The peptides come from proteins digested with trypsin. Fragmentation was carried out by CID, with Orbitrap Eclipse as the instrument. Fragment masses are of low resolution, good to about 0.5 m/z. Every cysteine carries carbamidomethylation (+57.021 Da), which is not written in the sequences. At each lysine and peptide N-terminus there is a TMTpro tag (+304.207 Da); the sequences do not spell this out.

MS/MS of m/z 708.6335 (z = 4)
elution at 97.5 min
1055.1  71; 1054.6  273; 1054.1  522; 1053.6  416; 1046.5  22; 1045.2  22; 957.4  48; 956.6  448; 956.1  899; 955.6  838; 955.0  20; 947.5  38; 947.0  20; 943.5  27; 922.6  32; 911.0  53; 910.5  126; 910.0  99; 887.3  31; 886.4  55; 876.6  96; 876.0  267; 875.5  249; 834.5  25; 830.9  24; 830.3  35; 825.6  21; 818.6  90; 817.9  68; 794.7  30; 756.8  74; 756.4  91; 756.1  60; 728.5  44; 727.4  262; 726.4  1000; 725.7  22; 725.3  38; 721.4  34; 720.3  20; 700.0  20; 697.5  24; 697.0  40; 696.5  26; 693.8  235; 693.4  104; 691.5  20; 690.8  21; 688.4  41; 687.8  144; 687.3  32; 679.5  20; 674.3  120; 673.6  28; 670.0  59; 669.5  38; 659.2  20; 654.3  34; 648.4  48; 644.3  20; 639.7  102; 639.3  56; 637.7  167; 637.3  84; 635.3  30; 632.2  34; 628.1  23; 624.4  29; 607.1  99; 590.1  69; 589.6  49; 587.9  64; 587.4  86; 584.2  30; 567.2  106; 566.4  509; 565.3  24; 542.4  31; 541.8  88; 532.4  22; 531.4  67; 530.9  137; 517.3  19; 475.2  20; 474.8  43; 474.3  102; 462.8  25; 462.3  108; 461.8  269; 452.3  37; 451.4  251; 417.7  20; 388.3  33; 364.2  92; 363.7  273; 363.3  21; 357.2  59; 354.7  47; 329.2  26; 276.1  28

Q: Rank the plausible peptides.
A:
#1 GVMELLLINHPLDCPVCDK: 99%

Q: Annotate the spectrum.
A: y3^2 363.7 | y1 451.4 | y1 isotope 452.3 | y5^2 461.8 | y6^2 541.8 | y2 566.4 | y2 isotope 567.2 | a4 693.4 | b4 721.4 | y3 726.4 | y3 isotope 727.4 | y4 825.6 | b5 834.5 | b13^2 875.5 | y5 922.6 | b6 947.5 | b14^2 955.6 | b16^2 1053.6

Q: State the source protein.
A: NADH-quinone oxidoreductase (J4032_03370, A0ABY3WLF5), residues 106 to 124 (other genes whose proteins hold it: 1).

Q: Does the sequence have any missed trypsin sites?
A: Missed cleavages: none.

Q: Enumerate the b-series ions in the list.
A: b4, b5, b6, b13, b14 and b16.

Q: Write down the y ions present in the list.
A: y1, y2, y3, y4, y5 and y6.